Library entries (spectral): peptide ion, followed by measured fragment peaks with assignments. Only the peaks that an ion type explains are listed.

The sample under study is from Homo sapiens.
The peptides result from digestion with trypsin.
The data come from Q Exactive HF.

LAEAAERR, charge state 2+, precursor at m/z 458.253
112.087,21% "imm(R-NH3)"
157.133,76% "a2"
175.119,100% "y1"
185.128,74% "b2"
201.087,23% "int. AE"
301.672,63% "y5++"
331.220,26% "y2"
366.192,28% "y6++"
401.710,63% "y7++"
449.251,19% "p-H2O++"
514.268,29% "y4-NH3"
585.307,29% "y5-NH3"
602.331,21% "y5"
714.355,51% "y6-NH3"
731.380,20% "y6"
741.386,10% "b7"
785.395,34% "y7-NH3"
802.415,18% "y7"
P(correct): 0.98

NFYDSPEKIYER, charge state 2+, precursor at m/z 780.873
120.081,21% "imm(F)"
136.076,58% "imm(Y)"
175.118,16% "y1"
234.123,100% "a2"
262.119,27% "b2"
425.182,16% "b3"
467.226,13% "y3"
934.501,31% "y7"
1021.519,56% "y8"
1136.544,29% "y9"
1299.613,27% "y10"
P(correct): 0.99

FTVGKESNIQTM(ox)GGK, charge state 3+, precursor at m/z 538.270
120.081,100% "imm(F)"
129.102,72% "y1-H2O"
130.086,10% "y1-NH3"
147.113,13% "y1"
186.124,24% "y2-H2O"
204.134,12% "y2"
221.128,26% "a2"
249.123,10% "b2"
261.154,7% "y3"
315.165,8% "int. GKE"
445.240,7% "y5-CH4SO"
509.238,8% "y5"
633.308,11% "y12++"
1080.507,6% "y10"
P(correct): 0.99